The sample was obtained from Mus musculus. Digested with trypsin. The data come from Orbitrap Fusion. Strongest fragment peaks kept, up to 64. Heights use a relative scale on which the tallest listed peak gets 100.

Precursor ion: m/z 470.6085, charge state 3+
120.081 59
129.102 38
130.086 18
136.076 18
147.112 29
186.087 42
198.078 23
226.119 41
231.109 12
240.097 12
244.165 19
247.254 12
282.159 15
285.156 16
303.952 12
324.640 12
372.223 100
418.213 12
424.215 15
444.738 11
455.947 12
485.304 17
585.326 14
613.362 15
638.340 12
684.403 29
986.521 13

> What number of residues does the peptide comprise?
Residues: 14.

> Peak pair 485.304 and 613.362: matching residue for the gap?
A gap of 128.058 fits glutamine (Q), residue mass 128.059.

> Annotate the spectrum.
y1 +K = 147.112; y3 +PQ = 372.223; y4 +I = 485.304; y5 +Q = 613.362; y6 +A = 684.403; b2 +AN = 186.087; b3 +V = 285.156; y1-H2O = 129.102; y1-NH3 = 130.086; internal-PQ = 226.119

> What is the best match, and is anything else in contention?
ANVVASALAQIPQK [confident]

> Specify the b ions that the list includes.
b2 and b3.

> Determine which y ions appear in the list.
y1, y3, y4, y5 and y6.

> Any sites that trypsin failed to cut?
Zero missed sites.

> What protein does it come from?
UDP-glucuronosyltransferase (Ugt2b1, Q8R084), residues 322 to 335.